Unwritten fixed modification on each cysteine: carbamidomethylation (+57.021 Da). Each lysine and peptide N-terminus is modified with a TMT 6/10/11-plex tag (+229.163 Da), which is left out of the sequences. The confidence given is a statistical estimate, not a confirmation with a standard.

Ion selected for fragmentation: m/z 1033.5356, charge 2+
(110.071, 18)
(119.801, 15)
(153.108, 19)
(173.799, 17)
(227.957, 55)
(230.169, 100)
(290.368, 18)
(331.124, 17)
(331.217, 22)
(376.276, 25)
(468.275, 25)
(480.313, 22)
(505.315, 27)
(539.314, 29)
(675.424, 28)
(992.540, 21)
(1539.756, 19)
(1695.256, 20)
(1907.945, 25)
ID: THAYGWETESAVEK (prob. 99%)
Modifications: only the fixed ones | Chemical formula: C87[13C]8H142N20[15N]2O29 | Error: +2.1 ppm | Matched intensity: 57% | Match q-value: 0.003 | Protein match: Cysteine desulfurase, mitochondrial (Nfs1, Q9VKD3) | Residues: 97-110 | Organism: Drosophila melanogaster | Measured neutral mass: 2065.057 Da | Order not fixed by the main ion series: Y4-E7, T8-S10, A11-V12
Peak identities: cleaved tag (230.169), b(3) (539.314), y(4) (675.424), y(2) (505.315), b(2) (468.275), y(1) (376.276), b(1) (331.217), y(7) (992.540), H immonium (110.071)

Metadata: The sample was sourced from Drosophila melanogaster. Sample conditions: material: embryos; time: 18-24 h after egg laying; extract: anti-HA immunoprecipitation; mixed conditions: BRWD3-HA IP and Oregon-R control IP, 3 replicates each. The digest was prepared with trypsin. The peptide ions were fragmented by HCD; the mass spectrometer was Orbitrap Fusion.